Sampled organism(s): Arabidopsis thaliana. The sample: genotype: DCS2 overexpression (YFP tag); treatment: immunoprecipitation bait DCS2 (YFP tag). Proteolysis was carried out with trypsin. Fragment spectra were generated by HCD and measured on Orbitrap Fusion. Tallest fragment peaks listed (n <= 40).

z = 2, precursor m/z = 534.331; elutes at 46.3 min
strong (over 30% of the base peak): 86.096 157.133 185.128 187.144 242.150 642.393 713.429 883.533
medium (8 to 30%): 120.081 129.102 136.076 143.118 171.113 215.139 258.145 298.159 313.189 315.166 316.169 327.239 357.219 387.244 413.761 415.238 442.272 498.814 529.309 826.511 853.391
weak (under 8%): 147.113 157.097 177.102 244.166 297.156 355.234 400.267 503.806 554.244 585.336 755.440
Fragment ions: {"147.113": "y1+ +K", "244.166": "y2+ +P", "400.267": "y3+ +R", "529.309": "y4+ +E", "642.393": "y5+ +L", "713.429": "y6+ +A", "357.219": "y6++", "826.511": "y7+ +L", "413.761": "y7++", "883.533": "y8+ +G", "442.272": "y8++", "498.814": "y9++ +L", "185.128": "b2+ +AL", "242.150": "b3+ +G", "355.234": "b4+ +L", "129.102": "y1-H2O+", "313.189": "y5-NH3++", "157.133": "a2+", "327.239": "a4+", "143.118": "int LG-CO", "171.113": "int LG", "86.096": "imm L/I"}
Candidate: ALGLALERPK, confident
Modifications: none | Molecular formula: C48H86N14O13 | Calculated monoisotopic mass: 1066.6499 Da | Matched intensity: 75% | Bonds covered: 9 of 9 | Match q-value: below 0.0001 | Observed mass: 1066.647 Da | Residues whose order the peaks leave open: none